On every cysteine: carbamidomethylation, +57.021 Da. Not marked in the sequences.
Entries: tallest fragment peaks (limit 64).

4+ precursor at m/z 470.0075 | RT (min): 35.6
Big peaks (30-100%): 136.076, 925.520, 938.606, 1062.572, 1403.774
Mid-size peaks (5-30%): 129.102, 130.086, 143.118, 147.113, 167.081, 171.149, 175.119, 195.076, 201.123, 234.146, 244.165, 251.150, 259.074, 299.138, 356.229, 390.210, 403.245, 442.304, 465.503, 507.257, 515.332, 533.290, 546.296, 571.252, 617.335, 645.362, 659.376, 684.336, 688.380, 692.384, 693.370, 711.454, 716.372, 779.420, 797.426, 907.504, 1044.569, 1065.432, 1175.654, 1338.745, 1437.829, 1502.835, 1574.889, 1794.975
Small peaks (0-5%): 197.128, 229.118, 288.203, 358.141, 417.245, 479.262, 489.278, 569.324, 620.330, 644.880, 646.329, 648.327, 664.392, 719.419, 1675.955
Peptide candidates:
1. QM[Oxidation]VVDILHPNRPNISK | 0.99
Precursor mass error: +1.1 ppm; Share of listed intensity explained: 47%; Protein: 40S ribosomal protein S24 (SMACR_06911, A0A8S8ZZP5); Protein's organism: Sordaria macrospora
Fragment annotation:
y8: 925.520
y12: 1403.774
y9: 1062.572
y13: 1502.835
b2-17: 259.074
b7-18: 797.426
y1-18: 129.102
y10: 1175.654
b5-18: 571.252
b6-18: 684.336
y1: 147.113
int(LH): 251.150
y8-18: 907.504
y9-18: 1044.569
prec-18^4: 465.503
int(IS): 201.123
y1-17: 130.086
int(PNRPNI): 692.384
y2: 234.146
b3-17: 358.141
int(DI): 229.118
y11^2: 644.880
int(DILH): 479.262
Probably co-isolated: RFVPSEFGVNTR, 3+, precursor 470.25. Ions: y1 175.119, y3 390.210, b3 403.245, y4 489.278, y5 546.296, y6 693.370, b6 716.372

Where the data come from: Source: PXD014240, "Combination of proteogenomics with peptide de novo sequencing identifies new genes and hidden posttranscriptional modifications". The sample comes from Sordaria macrospora. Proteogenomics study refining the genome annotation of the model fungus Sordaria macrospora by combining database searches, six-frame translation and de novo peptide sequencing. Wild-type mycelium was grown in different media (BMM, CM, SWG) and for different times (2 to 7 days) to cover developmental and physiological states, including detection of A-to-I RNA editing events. Sample details: strain: R19027 (wild type); genotype: wild type; genome: PRJNA391581; material: mycelium; time: 7 days; medium: BMM liquid medium; method: trypsin digestion, pH 8. Proteolysis: trypsin.